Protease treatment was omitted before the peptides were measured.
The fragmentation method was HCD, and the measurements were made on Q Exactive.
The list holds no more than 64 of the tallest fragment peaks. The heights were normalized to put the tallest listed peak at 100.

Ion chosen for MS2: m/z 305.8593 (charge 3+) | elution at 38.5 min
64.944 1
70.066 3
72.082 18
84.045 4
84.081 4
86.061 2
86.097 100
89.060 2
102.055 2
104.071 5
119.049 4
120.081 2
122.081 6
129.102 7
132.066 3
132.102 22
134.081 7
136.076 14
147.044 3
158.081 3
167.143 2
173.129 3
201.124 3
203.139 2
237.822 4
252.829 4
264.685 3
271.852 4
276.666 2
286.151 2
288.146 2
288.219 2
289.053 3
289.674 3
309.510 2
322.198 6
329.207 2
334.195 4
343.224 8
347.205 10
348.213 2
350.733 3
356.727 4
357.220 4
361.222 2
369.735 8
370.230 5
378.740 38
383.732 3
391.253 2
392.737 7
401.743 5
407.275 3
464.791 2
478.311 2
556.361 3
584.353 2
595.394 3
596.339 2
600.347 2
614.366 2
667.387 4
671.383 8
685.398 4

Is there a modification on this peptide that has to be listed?
No reportable modification.

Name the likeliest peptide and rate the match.
LDRKTVAL
Probability: 95%

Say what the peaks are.
  72.08 imm(V)
  84.08 imm(K-NH3)
  86.10 imm(L/I)
  132.10 y1
  201.12 a2
  203.14 y2
  348.21 b6-H2O++
  357.22 b6++
  383.73 b7-H2O++
  392.74 b7++
  401.74 y7++
  614.37 b5

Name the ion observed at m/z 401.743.
The ion y7++ gives the peak at m/z 401.743; it corresponds to the last 7 residues (DRKTVAL), charge 2+.